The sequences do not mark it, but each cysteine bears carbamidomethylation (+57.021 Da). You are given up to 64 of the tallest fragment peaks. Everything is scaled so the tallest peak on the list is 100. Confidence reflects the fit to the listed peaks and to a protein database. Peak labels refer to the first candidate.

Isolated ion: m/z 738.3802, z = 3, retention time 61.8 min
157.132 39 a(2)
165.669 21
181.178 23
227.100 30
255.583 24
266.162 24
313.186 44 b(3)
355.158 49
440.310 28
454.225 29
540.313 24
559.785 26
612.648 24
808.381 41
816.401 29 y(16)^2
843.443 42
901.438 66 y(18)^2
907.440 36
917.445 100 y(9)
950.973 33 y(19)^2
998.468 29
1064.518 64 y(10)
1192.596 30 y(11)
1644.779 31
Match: LAQVGLGGMGHKFPAELSGGMR [good]
PTMs: none
Molecular formula: C96H157N29O27S2
Monoisotopic mass: 2212.1245 Da
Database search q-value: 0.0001
Protein's organism: Nitrospira moscoviensis
Observed mass: 2212.119 Da
Stretches of unproven order: L1-Q3, G5-L6, G7-H11, P14-R22

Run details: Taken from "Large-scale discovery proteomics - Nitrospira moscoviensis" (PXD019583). Sample from Nitrospira moscoviensis. Conditions of this sample: run type: fraction series; strain: M-1; genome: NZ_CP011801.1; material: cells; medium: NOB mineral salts medium with nitrite; setting: membrane bioreactor, steady state; extract: soluble protein fraction, high pH reversed-phase fractionated; fraction: high pH fraction 7. The peptides come from proteins digested with trypsin. The spectra were recorded on Q Exactive.